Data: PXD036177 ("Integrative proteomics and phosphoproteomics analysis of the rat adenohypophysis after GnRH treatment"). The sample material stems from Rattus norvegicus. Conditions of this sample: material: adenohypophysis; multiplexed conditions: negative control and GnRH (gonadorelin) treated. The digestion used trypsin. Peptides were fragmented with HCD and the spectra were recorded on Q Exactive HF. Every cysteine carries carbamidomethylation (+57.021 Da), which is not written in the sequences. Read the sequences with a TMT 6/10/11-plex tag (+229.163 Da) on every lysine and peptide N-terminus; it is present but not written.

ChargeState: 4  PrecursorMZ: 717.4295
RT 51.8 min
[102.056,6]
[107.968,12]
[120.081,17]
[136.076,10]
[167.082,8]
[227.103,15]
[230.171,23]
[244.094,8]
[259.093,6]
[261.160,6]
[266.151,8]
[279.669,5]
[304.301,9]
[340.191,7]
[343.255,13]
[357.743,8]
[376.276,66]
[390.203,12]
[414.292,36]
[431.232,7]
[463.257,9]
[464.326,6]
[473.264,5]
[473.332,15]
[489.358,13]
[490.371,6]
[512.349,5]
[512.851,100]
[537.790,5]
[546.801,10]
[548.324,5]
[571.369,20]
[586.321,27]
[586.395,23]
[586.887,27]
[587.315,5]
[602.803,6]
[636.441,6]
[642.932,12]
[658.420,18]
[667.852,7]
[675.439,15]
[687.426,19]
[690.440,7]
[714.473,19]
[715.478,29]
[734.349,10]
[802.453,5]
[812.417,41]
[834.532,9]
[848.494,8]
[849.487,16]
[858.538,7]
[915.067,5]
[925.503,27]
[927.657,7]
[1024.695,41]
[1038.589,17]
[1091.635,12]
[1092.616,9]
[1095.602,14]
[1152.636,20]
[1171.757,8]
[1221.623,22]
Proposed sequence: CPVPELLGGPSVFIFPPKPK
Estimated confidence: very strong
Competing matches: nothing close
PTMs: only the fixed ones; Elemental formula: C129[13C]12H223N26[15N]3O31S; Calculated mass: 2865.6799 Da; Precursor error: +3.1 ppm; Intensity explained: 53%; Backbone bonds with an ion: 13 of 19; Neutral mass: 2865.689 Da; Order not fixed by the main ion series: P2-V3, P4-E5, P10-F13, P17-K18
Assignments:
  102.056 imm. E
  120.081 imm. F
  227.103 int PE
  230.171 intact tag
  261.160 int FI
  340.191 int PEL
  376.276 y1
  390.203 b1
  431.232 int PSVF
  464.326 y4^2
  473.332 y2
  512.851 y5^2
  586.321 b3
  586.395 y6^2
  642.932 y7^2
  812.417 b5
  915.067 y13^2
  925.503 b6
  927.657 y4
  1024.695 y5
  1038.589 b7
  1095.602 b8
  1152.636 b9
  1171.757 y6